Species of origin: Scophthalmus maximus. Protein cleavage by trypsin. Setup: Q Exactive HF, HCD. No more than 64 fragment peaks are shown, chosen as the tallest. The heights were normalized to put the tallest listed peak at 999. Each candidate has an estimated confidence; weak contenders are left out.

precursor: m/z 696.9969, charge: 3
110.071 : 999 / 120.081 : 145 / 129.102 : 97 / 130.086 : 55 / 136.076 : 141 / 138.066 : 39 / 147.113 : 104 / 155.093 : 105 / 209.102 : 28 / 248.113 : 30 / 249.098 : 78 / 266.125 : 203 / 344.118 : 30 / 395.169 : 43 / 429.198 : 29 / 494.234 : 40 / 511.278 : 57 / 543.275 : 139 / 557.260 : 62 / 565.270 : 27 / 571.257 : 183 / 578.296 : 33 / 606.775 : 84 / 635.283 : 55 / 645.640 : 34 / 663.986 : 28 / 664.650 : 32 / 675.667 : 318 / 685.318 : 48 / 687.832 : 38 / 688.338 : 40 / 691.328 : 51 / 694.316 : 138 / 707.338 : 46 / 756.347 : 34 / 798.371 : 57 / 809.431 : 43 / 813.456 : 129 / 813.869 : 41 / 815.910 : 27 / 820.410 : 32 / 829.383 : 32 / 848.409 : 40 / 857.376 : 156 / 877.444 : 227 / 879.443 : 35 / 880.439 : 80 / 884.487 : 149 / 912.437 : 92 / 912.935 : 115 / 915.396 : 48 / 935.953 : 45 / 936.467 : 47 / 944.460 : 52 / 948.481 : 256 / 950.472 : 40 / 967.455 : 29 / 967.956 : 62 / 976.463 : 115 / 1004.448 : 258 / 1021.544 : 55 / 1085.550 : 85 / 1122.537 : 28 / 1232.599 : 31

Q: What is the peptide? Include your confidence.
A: {"HQEVAEYFHAGLENM(+15.99)GLK": 0.99}

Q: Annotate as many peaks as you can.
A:
m/z 110.071: Imm-H
m/z 120.081: Imm-F
m/z 129.102: y1-18
m/z 130.086: y1-17
m/z 136.076: Imm-Y
m/z 147.113: y1
m/z 209.102: internal-HA
m/z 248.113: b2-18
m/z 249.098: b2-17
m/z 266.125: b2
m/z 395.169: b3
m/z 429.198: b7^2
m/z 494.234: b4
m/z 511.278: y10-64^2
m/z 543.275: y10^2
m/z 565.270: b5
m/z 571.257: b9^2
m/z 578.296: y5
m/z 606.775: b10^2
m/z 635.283: b11^2
m/z 675.667: precursor-64^3
m/z 691.328: precursor-17^3
m/z 694.316: b6
m/z 707.338: y6
m/z 756.347: b13^2
m/z 798.371: y14^2
m/z 829.383: a7
m/z 857.376: b7
m/z 877.444: y8
m/z 880.439: y16-64^2
m/z 884.487: y9-64
m/z 912.437: y16^2
m/z 912.935: y16^2+i
m/z 915.396: b16^2
m/z 944.460: y17-64^2
m/z 948.481: y9
m/z 967.455: y17-18^2
m/z 967.956: y17-17^2
m/z 976.463: y17^2
m/z 1004.448: b8
m/z 1021.544: y10-64
m/z 1085.550: y10
m/z 1232.599: y11

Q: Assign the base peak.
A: Identity of m/z 110.071: Imm-H - the immonium ion of histidine.

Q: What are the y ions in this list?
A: y1, y5, y6, y8, y9, y10, y11, y14, y16 and y17.

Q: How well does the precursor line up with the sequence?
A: The deviation from the calculated m/z of 696.9984 is -2.2 ppm.

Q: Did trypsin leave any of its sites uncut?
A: None.